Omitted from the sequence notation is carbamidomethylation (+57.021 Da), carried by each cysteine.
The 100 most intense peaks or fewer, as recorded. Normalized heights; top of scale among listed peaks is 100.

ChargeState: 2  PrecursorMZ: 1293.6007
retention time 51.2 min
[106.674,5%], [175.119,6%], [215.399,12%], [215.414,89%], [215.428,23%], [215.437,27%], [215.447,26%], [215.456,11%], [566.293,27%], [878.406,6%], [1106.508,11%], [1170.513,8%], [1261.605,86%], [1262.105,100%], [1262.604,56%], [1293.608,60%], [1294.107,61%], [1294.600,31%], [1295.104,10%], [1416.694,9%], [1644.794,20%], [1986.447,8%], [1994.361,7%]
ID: AAGLATMISTMRPDIDNM[Oxidation]DEYVR (tentative, 60%) or something unlisted (tentative, 40%)
Marked peaks:
m/z 175.12: y1
m/z 566.29: y4
m/z 878.41: y7-64
m/z 1106.51: y9-64
m/z 1170.51: y9
m/z 1261.61: p-64^2
m/z 1262.11: p-64^2+i
m/z 1262.60: p-64^2+2i
m/z 1293.61: p^2
m/z 1294.11: p^2+i
m/z 1294.60: p^2+2i
m/z 1295.10: p^2+3i
m/z 1416.69: b14
m/z 1644.79: b16

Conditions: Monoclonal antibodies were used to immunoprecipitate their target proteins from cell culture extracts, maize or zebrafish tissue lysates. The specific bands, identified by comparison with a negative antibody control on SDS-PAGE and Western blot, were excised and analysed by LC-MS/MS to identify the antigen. Sample conditions: material: SDS-PAGE gel band of immunoprecipitate; treatment: immunoprecipitation with monoclonal antibody; extract: antibody pull-down, in-gel digest. Proteolysis was carried out with trypsin. Fragment ions were generated by HCD.